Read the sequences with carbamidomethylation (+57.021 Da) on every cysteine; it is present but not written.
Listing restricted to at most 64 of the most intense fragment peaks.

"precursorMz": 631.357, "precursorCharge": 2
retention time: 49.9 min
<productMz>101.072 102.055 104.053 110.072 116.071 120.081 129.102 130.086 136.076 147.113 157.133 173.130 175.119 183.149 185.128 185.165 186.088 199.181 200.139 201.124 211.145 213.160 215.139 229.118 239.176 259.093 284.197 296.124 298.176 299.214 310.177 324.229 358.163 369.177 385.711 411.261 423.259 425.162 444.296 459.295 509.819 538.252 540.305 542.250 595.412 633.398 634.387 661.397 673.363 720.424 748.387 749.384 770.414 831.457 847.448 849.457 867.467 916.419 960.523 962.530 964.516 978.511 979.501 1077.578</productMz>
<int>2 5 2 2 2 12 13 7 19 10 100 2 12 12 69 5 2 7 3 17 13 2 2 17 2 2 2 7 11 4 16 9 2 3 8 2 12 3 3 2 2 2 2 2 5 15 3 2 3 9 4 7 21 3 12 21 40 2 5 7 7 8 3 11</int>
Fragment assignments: {"147.113": "y1 +K", "310.177": "y2 +Y", "423.259": "y3 +L", "633.398": "y5 +PL", "720.424": "y6 +S", "849.457": "y7 +E", "978.511": "y8 +E", "1077.578": "y9 +V", "185.128": "b2 +AI", "284.197": "b3 +V", "129.102": "y1-18", "130.086": "y1-17", "831.457": "y7-18", "157.133": "a2", "183.149": "int(PL-28)", "185.165": "int(IV-28)", "201.124": "int(VE-28)", "211.145": "int(PL)", "213.160": "int(IV)", "229.118": "int(VE)", "259.093": "int(EE)", "298.176": "int(SPL)", "324.229": "int(PLL)", "358.163": "int(VEE)", "411.261": "int(SPLL)", "102.055": "immonium E", "136.076": "immonium Y"}
Suggested sequence: AIVEESPLLYK - leaning / ALVEESPLLYK - doubtful
These differ only by I and L, which have the same mass.

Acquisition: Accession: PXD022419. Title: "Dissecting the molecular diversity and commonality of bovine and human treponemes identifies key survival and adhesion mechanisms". Sample conditions: material: cell pellet. The proteins were cleaved with trypsin. Analysis was carried out on Q Exactive.